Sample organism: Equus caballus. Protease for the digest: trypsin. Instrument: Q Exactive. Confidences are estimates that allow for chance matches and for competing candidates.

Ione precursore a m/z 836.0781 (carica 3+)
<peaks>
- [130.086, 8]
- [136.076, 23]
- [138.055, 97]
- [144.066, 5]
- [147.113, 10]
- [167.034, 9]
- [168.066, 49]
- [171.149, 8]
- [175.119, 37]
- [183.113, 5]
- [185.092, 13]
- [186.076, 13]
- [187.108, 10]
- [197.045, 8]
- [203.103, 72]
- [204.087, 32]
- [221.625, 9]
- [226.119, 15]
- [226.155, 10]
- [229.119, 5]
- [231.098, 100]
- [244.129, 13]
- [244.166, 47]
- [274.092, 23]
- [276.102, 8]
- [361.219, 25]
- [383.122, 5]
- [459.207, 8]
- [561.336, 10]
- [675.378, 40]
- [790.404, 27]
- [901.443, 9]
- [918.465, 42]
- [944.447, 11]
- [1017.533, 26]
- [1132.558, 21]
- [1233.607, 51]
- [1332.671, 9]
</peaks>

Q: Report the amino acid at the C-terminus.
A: That is arginine (R).

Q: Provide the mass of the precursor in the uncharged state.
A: 2505.212 Da, obtained as 3 × (m/z − 1.00728).

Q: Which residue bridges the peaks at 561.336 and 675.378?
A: Gap 114.042: asparagine (N), residue mass 114.043.

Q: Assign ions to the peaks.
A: y1 +R (175.119); y3 +SV (361.219); y5 +SI (561.336); y6 +N (675.378); y7 +D (790.404); y8 +Q (918.465); y9 +V (1017.533); y10 +D (1132.558); y11 +T (1233.607); y12 +V (1332.671); b2 +TE (231.098); b4 +ID (459.207); y8-NH3 (901.443); a2 (203.103); internal-PS (185.092); internal-SV (187.108); internal-KP (226.155); internal-ID (229.119); internal-DK (244.129); internal-QM(ox) (276.102)

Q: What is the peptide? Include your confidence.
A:
1. TEIDKPSQM(ox)QVTDVQDNSISVR	0.99

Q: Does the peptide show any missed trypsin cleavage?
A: Missed cleavages: none.

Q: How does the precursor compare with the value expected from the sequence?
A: From the calculated m/z, 836.0745, an error of +4.3 ppm follows.

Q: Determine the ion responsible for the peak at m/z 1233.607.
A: The annotation at m/z 1233.607 is y11, which stands for the last 11 residues (TDVQDNSISVR), charge 1+.